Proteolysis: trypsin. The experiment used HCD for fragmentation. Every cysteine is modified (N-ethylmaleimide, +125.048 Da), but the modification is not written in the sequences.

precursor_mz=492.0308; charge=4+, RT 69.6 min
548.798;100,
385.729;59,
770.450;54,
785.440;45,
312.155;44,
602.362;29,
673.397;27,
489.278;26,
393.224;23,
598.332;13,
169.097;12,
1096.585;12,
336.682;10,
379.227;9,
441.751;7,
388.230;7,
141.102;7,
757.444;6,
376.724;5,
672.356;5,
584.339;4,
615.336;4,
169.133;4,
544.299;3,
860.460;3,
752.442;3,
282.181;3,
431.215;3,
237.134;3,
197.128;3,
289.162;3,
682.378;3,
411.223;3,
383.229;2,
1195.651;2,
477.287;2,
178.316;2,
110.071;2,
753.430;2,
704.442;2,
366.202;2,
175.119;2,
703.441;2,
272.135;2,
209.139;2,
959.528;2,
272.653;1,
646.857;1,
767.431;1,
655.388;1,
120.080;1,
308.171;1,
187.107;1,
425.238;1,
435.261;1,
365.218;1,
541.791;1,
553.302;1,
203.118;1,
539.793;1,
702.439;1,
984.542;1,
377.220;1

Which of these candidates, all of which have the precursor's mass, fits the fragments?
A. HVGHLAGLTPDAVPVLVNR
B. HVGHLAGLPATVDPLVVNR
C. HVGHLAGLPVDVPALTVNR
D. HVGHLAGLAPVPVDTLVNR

Option C, HVGHLAGLPVDVPALTVNR. b and y ions matched in the spectrum: 13 for A, 14 for B, 28 for C and 15 for D.

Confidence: 99%
Annotation:
H immonium: 110.071
int(PA-CO): 141.102
int(PA): 169.097
int(PV-CO): 169.133
y1+: 175.119
int(PV): 197.128
a2+: 209.139
b2+: 237.134
y2-NH3+: 272.135
b5++: 272.653
int(PAL): 282.181
y2+: 289.162
b6++: 308.171
int(PVD): 312.155
b7++: 336.682
b11+++: 366.202
y7-H2O++: 376.724
y7-NH3++: 377.220
int(PALT): 383.229
y7++: 385.729
y3+: 388.230
b8++: 393.224
int(PVDV): 411.223
int(LPVD): 425.238
b4+: 431.215
y8++: 435.261
b9++: 441.751
y4+: 489.278
b11-H2O++: 539.793
b5+: 544.299
b11++: 548.798
b12++: 598.332
y5+: 602.362
b6+: 615.336
b13++: 646.857
y6-H2O+: 655.388
b7+: 672.356
y6+: 673.397
b14++: 682.378
y7-H2O+: 752.442
y7-NH3+: 753.430
a8+: 757.444
b8-H2O+: 767.431
y7+: 770.450
b8+: 785.440
y9+: 984.542
b11+: 1096.585
b12+: 1195.651